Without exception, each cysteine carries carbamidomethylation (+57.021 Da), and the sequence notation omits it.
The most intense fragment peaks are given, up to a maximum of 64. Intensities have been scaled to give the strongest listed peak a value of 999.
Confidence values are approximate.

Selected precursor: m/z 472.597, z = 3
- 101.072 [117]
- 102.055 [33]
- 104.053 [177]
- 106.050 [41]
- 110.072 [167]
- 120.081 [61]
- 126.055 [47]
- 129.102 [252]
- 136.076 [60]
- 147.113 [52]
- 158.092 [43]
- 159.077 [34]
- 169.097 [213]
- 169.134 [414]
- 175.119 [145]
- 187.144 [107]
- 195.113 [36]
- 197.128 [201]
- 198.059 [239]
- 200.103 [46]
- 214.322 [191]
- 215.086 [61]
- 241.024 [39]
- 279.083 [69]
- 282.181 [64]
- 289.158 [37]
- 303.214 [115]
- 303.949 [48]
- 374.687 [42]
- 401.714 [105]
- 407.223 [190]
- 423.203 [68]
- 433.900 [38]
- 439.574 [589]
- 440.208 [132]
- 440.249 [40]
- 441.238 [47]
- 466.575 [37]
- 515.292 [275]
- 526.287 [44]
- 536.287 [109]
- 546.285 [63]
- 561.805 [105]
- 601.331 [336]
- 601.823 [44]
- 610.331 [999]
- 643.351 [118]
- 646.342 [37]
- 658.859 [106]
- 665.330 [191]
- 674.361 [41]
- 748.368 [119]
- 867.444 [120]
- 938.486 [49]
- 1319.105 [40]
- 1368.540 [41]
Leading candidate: VPPALASHQPDRK
P(correct): 0.99
Other candidates: none
Intensity explained: 65%
Bond coverage: 10 of 12
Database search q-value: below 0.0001
From protein: Pseudouridylate synthase 1 homolog (Pus1, Q9WU56)
Protein's organism: Mus musculus
Precursor neutral mass: 1414.769 Da
Annotation:
101.072  immonium Q
110.072  immonium H
129.102  y1-H2O
147.113  y1
159.077  int. AS
169.097  int. PA
169.134  a2
195.113  int. PP
197.128  b2
282.181  int. PAL
303.214  y2
407.223  y11³⁺
439.574  y12³⁺
440.249  int. PALAS
515.292  y4
526.287  y9²⁺
561.805  y10²⁺
601.331  y11-H2O²⁺
601.823  y11-NH3²⁺
610.331  y11²⁺
643.351  y5
658.859  y12²⁺
867.444  y7
938.486  y8

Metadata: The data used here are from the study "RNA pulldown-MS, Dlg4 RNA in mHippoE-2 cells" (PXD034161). The material is from Mus musculus. Digestion enzyme: trypsin. For these measurements the instrument was Q Exactive HF.